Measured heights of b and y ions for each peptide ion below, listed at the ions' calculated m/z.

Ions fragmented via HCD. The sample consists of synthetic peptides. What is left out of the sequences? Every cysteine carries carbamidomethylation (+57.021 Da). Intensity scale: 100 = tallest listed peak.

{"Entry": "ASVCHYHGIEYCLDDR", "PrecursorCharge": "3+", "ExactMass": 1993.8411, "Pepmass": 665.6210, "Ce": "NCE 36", "peakList": [[159.076, 24, "b2"], [175.119, 59, "y1"], [258.145, 4, "b3"], [290.146, 100, "y2"], [405.173, 20, "y3"], [421.179, 7, "y6++"], [456.693, 35, "b8++"], [518.257, 26, "y4"], [542.242, 14, "y8++"], [555.234, 5, "b5"], [577.756, 10, "b10++"], [639.283, 12, "y10++"], [678.288, 50, "y5"], [718.298, 7, "b6"], [789.344, 13, "y12++"], [841.351, 69, "y6"], [855.357, 5, "b7"], [869.359, 15, "y13++"], [912.378, 17, "b8"], [918.893, 4, "y14++"], [970.393, 52, "y7"], [1083.478, 16, "y8"], [1140.499, 59, "y9"], [1154.505, 5, "b10"], [1277.558, 28, "y10"]]}

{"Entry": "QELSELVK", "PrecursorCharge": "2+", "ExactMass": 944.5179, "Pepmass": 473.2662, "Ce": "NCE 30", "peakList": [[147.113, 49, "y1"], [246.181, 27, "y2"], [258.108, 9, "b2"], [344.716, 11, "y6++"], [359.265, 19, "y3"], [371.193, 3, "b3"], [488.308, 21, "y4"], [575.340, 100, "y5"], [688.424, 64, "y6"], [817.467, 10, "y7"]]}

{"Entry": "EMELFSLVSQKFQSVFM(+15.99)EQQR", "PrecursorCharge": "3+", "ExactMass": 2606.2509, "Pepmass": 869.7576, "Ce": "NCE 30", "peakList": [[175.119, 22, "y1"], [261.090, 49, "b2"], [303.178, 13, "y2"], [390.133, 81, "b3"], [427.695, 11, "y6++"], [431.236, 24, "y3"], [477.229, 4, "y7++"], [503.217, 18, "b4"], [560.279, 31, "y4"], [650.285, 4, "b5"], [707.314, 35, "y5"], [722.356, 29, "y11++"], [786.385, 17, "y12++"], [829.901, 76, "y13++"], [854.383, 85, "y6"], [879.436, 57, "y14++"], [935.978, 29, "y15++"], [949.470, 8, "b8"], [953.451, 26, "y7"], [979.494, 100, "y16++"], [1040.483, 67, "y8"], [1053.028, 83, "y17++"], [1109.570, 27, "y18++"], [1168.542, 37, "y9"], [1174.091, 20, "y19++"], [1315.610, 54, "y10"], [1443.705, 16, "y11"], [1658.796, 9, "y13"]]}

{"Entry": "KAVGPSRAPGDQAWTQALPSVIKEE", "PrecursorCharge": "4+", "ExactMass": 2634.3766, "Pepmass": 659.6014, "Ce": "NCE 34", "peakList": [[148.060, 8, "y1"], [200.139, 3, "b2"], [277.103, 3, "y2"], [299.208, 4, "b3"], [356.229, 2, "b4"], [388.876, 2, "b12+++"], [401.221, 79, "y7++"], [405.198, 47, "y3"], [412.555, 2, "b13+++"], [457.763, 3, "y8++"], [474.581, 8, "b14+++"], [508.264, 12, "b15+++"], [518.282, 22, "y4"], [518.780, 6, "b11++"], [540.314, 1, "b6"], [550.950, 3, "b16+++"], [574.629, 16, "b17+++"], [582.810, 17, "b12++"], [617.350, 11, "y5"], [618.328, 81, "b13++"], [696.415, 2, "b7"], [704.383, 19, "y6"], [711.368, 54, "b14++"], [761.892, 37, "b15++"], [767.452, 4, "b8"], [801.435, 100, "y7"], [825.921, 40, "b16++"], [861.440, 55, "b17++"], [914.519, 4, "y8"], [917.982, 8, "b18++"], [985.556, 3, "y9"], [1036.553, 7, "b11"], [1164.612, 1, "b12"], [1235.649, 3, "b13"]]}

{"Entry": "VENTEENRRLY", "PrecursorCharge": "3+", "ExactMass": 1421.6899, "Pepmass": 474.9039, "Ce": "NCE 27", "peakList": [[229.118, 12, "b2"], [361.209, 2, "y5++"], [425.730, 1, "y6++"], [490.251, 2, "y7++"], [540.775, 8, "y8++"], [597.797, 100, "y9++"], [662.318, 78, "y10++"]]}

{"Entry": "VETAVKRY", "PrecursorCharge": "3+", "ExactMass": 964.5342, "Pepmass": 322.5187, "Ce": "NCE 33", "peakList": [[182.081, 2, "y1"], [229.118, 5, "b2"], [283.176, 15, "y4++"], [318.695, 21, "y5++"], [338.182, 30, "y2"], [369.219, 15, "y6++"], [433.740, 2, "y7++"], [466.277, 100, "y3"], [565.346, 88, "y4"], [636.383, 84, "y5"], [737.430, 14, "y6"]]}